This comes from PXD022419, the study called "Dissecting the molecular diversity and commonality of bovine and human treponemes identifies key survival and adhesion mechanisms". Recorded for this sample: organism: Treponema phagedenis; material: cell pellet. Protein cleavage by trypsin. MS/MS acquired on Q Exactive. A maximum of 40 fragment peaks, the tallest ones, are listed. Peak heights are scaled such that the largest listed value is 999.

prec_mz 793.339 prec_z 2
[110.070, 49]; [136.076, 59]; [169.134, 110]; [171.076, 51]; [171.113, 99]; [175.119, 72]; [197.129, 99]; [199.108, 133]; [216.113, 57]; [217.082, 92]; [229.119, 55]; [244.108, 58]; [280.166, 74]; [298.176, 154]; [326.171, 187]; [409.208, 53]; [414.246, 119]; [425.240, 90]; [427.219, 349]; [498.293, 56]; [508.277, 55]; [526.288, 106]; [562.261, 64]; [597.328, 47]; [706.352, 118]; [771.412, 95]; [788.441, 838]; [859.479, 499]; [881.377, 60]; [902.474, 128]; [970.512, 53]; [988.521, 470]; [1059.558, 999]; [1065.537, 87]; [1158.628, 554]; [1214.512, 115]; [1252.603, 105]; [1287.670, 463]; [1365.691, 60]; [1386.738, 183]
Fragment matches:
562.261  y4
881.377  y7 +FGD
1214.512  y10 +GFE
244.108  b2 +GW
216.113  a2
110.070  Imm-H
136.076  Imm-Y
Sequence: GWQGFEFGDHYDK
Certainty: 90%
Alternatives: -
PTMs: none; Chemical formula: C74H92N18O22; Theoretical neutral mass: 1584.6634 Da; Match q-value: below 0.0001; Precursor neutral mass: 1584.663 Da; Residues whose order the peaks leave open: G1-W2, G4-E6, F7-D9, H10-K13
Apparently also in the isolation window: TPVEVAEAPGFVVNR (2+, m/z 792.92): y1 175.119, b2 199.108, b3 298.176, b4 427.219, b5 526.288, b6 597.328, y7 788.441, y8 859.479, y9 988.521, y10 1059.558, y11 1158.628, y12 1287.670, y13 1386.738